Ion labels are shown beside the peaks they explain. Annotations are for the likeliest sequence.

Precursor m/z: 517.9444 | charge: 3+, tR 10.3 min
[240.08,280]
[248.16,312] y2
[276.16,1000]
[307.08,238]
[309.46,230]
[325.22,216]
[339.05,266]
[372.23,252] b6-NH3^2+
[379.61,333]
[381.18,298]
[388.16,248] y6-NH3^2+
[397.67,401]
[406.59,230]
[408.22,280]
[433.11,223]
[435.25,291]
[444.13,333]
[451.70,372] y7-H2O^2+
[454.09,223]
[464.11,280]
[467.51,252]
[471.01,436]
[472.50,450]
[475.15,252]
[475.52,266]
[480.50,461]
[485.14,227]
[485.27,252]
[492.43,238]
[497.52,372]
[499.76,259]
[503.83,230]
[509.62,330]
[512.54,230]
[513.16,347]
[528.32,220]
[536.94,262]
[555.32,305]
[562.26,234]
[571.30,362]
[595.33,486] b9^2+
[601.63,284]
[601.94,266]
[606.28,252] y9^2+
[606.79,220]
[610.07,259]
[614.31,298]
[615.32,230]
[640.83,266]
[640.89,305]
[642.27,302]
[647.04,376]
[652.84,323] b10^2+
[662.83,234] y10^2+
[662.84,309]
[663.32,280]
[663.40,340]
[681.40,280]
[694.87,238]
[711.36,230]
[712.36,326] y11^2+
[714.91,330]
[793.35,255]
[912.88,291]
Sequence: KVLYKQNWEDTK
Posterior probability: 0.90
Alternatives: nothing close
Calculated monoisotopic mass: 1550.8093 Da
Precursor mass error: +1.3 ppm
Bonds covered: 5 of 11
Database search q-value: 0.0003

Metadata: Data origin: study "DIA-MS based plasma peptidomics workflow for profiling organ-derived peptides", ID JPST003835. Sample organism: Mus musculus. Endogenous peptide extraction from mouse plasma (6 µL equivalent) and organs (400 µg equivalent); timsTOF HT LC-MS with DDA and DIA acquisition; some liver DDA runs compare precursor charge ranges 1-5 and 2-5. The sample: material: muscle; extract: endogenous peptide extract. No protease digestion was performed before the peptides were measured. Run on timsTOF HT.